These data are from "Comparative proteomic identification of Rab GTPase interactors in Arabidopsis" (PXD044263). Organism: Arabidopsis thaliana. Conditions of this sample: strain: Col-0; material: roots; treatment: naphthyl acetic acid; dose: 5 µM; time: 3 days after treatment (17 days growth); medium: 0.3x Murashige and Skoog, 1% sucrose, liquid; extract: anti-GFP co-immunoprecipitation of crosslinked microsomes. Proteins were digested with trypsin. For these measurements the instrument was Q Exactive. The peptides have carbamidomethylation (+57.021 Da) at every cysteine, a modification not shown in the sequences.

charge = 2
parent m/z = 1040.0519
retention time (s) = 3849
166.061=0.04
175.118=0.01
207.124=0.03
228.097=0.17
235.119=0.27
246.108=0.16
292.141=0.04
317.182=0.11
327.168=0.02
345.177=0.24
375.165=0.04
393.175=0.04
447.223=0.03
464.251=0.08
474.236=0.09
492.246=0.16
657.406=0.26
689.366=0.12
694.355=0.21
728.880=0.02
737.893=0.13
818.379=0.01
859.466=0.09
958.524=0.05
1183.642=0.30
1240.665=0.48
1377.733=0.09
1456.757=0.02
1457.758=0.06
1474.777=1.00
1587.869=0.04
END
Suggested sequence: SSAVFIPHGPGAVSDVAAQIR
Reliability: firm
Modifications: none
Molecular formula: C92H147N27O28
Explained intensity: 92%
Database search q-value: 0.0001
Organism: Arabidopsis thaliana
Observed mass: 2078.089 Da
Marked peaks: 175.118 [y1]; 207.124 [int. PH-CO]; 228.097 [b3-H2O]; 235.119 [int. PH]; 246.108 [b3]; 292.141 [int. PHG]; 317.182 [a4]; 327.168 [b4-H2O]; 345.177 [b4]; 464.251 [a5]; 474.236 [b5-H2O]; 492.246 [b5]; 657.406 [y6]; 689.366 [y14^2]; 728.880 [y15-H2O^2]; 737.893 [y15^2]; 859.466 [y8]; 958.524 [y9]; 1183.642 [y12]; 1240.665 [y13]; 1377.733 [y14]; 1456.757 [y15-H2O]; 1457.758 [y15-NH3]; 1474.777 [y15]; 1587.869 [y16]